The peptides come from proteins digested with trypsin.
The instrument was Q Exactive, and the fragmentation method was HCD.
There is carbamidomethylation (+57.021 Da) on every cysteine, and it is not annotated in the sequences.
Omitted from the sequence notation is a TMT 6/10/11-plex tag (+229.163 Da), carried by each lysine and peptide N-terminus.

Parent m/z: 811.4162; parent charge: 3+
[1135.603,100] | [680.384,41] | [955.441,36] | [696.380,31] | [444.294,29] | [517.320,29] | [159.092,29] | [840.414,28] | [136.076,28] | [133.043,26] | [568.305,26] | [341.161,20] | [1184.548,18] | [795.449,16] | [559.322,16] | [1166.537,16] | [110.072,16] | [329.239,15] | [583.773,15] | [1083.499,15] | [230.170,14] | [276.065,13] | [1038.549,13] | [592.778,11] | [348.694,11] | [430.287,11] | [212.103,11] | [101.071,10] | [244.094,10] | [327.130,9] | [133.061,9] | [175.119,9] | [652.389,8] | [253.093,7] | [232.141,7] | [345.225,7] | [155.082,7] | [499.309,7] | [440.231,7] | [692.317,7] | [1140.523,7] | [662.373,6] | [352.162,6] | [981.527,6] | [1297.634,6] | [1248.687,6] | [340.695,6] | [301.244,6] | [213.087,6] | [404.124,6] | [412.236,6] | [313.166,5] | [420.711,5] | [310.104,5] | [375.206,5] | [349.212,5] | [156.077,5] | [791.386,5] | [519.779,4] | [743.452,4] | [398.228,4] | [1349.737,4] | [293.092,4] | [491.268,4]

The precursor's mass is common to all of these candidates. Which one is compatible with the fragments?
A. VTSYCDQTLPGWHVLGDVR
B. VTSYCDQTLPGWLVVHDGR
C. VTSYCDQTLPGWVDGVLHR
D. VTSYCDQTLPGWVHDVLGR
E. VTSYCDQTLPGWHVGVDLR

Answer: D
The number of matched b and y ions is 21 for A, 21 for B, 22 for C, 26 for D and 21 for E.

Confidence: very strong, 99%
Peak annotations: [(101.071, "imm. Q"), (110.072, "imm. H"), (133.043, "imm. C(cam)"), (136.076, "imm. Y"), (155.082, "internal PG"), (159.092, "imm. W"), (175.119, "y1"), (230.170, "tag ion"), (232.141, "y2"), (244.094, "internal DQ"), (253.093, "internal HD"), (276.065, "internal CD"), (301.244, "a1"), (329.239, "b1"), (341.161, "internal PGW"), (345.225, "y3"), (348.694, "y6²⁺"), (352.162, "internal VHD"), (398.228, "y7²⁺"), (404.124, "internal CDQ"), (430.287, "b2"), (440.231, "internal PGWV"), (444.294, "y4"), (491.268, "y8²⁺"), (499.309, "b3-H2O"), (517.320, "b3"), (519.779, "y9²⁺"), (559.322, "y5"), (568.305, "y10²⁺"), (652.389, "a4"), (662.373, "b4-H2O"), (680.384, "b4"), (692.317, "internal PGWVHD"), (696.380, "y6"), (795.449, "y7"), (840.414, "b5"), (955.441, "b6"), (981.527, "y8"), (1038.549, "y9"), (1083.499, "b7"), (1135.603, "y10"), (1166.537, "b8-H2O"), (1184.548, "b8"), (1248.687, "y11"), (1297.634, "b9"), (1349.737, "y12")]